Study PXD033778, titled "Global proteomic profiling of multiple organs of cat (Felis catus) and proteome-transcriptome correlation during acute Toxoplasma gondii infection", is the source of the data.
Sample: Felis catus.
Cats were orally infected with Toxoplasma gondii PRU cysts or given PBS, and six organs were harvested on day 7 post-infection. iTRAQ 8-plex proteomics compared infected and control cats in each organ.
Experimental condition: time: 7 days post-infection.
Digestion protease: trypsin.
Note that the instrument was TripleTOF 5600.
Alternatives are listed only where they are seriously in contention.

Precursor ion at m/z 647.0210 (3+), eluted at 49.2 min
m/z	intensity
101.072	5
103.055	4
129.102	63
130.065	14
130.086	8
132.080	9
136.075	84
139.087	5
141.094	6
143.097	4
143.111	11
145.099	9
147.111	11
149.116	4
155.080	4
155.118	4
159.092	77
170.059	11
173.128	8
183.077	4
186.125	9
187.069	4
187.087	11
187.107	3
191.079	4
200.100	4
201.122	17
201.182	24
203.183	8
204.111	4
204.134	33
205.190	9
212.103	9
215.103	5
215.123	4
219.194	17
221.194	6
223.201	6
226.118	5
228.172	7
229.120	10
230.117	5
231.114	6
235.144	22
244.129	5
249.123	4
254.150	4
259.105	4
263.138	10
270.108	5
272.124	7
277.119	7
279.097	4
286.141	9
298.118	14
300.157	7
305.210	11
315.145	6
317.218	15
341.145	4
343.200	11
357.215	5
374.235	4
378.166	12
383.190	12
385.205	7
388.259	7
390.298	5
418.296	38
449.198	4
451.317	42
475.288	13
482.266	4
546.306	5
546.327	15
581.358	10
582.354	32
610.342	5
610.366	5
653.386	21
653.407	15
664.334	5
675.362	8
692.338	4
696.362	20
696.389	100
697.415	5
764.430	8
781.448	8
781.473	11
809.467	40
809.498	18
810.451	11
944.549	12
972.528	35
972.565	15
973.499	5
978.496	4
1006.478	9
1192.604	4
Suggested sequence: [iTRAQ8plex]-LYDLYWQAMK[iTRAQ8plex]
Posterior probability: 99%
Close rivals: none
Theoretical neutral mass: 1938.0535 Da
Precursor mass error: -6.3 ppm
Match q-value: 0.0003
Protein: MYB binding protein 1a (MYBBP1A, A0ABI8AC58)
Observed mass: 1938.041 Da
Stretches of unproven order: none
Fragment annotation: {"101.072": "imm(Q)", "136.075": "imm(Y)", "159.092": "imm(W)", "305.210": "intact tag", "390.298": "a1", "418.296": "b1", "451.317": "y1", "581.358": "b2", "582.354": "y2", "653.386": "y3", "696.389": "b3", "764.430": "y4-NH3", "781.448": "y4", "781.473": "a4", "809.467": "b4", "972.528": "b5"}